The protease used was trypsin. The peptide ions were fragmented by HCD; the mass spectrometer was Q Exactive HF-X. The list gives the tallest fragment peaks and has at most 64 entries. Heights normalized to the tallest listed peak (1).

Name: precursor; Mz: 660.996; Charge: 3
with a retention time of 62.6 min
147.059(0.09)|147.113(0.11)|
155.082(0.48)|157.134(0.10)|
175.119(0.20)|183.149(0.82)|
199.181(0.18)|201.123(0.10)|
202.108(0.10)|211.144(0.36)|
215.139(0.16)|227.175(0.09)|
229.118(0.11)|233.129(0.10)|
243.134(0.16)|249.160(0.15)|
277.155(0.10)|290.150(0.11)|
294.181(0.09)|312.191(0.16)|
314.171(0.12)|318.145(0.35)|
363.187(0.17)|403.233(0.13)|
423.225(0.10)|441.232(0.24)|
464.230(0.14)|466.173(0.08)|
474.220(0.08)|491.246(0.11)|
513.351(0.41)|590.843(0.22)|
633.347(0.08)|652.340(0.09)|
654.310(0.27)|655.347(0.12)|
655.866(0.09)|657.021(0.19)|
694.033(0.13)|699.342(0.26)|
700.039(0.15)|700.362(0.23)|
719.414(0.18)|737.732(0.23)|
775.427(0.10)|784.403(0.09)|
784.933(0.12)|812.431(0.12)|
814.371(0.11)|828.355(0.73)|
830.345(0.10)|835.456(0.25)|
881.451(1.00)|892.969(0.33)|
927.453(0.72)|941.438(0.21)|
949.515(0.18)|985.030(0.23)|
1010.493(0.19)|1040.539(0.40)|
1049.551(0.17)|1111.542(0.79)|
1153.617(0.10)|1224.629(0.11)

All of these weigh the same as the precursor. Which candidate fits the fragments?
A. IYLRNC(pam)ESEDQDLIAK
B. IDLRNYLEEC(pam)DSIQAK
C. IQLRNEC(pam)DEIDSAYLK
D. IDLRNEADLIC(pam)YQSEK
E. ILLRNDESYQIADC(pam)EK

Answer D: IDLRNEADLIC(pam)YQSEK. Matched b and y ion counts: 2 for A, 2 for B, 1 for C, 12 for D and 2 for E.

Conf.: highly likely
Ion assignments: y1+ = 147.11 | y3+ = 363.19 | y4+ = 491.25 | y5+ = 654.31 | y6+ = 828.36 | y7+ = 941.44 | b2+ = 229.12 | b7+ = 812.43 | b8+ = 927.45 | b8++ = 464.23 | b9+ = 1040.54 | b10+ = 1153.62 | y4-NH3+ = 474.22 | a2+ = 201.12 | int(C(pam)YQ) = 466.17